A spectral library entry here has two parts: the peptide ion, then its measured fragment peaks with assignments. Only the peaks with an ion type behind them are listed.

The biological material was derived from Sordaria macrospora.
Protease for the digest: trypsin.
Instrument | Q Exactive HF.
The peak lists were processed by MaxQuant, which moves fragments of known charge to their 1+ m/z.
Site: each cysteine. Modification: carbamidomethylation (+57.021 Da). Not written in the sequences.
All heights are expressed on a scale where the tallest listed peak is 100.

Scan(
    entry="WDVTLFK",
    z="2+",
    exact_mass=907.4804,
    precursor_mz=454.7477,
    peak_mz=np.array([72.082, 84.081, 86.097, 120.081, 129.102, 130.087, 147.113, 159.092, 183.113, 187.107, 187.145, 197.128, 201.124, 215.101, 215.138, 274.116, 276.170, 294.181, 298.139, 302.113, 316.151, 362.207, 407.266, 429.233, 508.313, 607.381, 722.409]),
    y=np.array([10, 15, 20, 25, 24, 15, 32, 100, 2, 3, 3, 2, 2, 6, 7, 2, 7, 54, 14, 9, 20, 1, 14, 7, 24, 24, 57]),
    label=["imm(V)", "imm(K-NH3)", "imm(L/I)", "imm(F)", "y1-H2O", "y1-NH3", "y1", "imm(W)", "internal-VT-H2O", "internal-DV-CO", "internal-TL-CO", "internal-TL-H2O", "internal-VT", "internal-DV", "internal-TL", "a2", "y2-H2O", "y2", "internal-DVT-H2O", "b2", "internal-DVT", "internal-TLF", "y3", "internal-DVTL", "y4", "y5", "y6"]
)
Est. probability: 99%

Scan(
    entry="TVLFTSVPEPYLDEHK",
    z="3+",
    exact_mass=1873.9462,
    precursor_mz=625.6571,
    peak_mz=np.array([129.102, 136.076, 147.113, 173.128, 201.124, 207.113, 284.167, 314.207, 413.214, 528.239, 641.323, 755.336, 804.392, 883.425, 901.442, 1127.535]),
    y=np.array([8, 18, 6, 73, 37, 7, 6, 8, 8, 8, 7, 6, 7, 6, 69, 100]),
    label=["y1-H2O", "imm(Y)", "y1", "a2", "b2", "y3^2", "y2", "b3", "y3", "y4", "y5", "internal-PYLDEH", "y6", "y7-H2O", "y7", "y9"]
)
Est. probability: 99%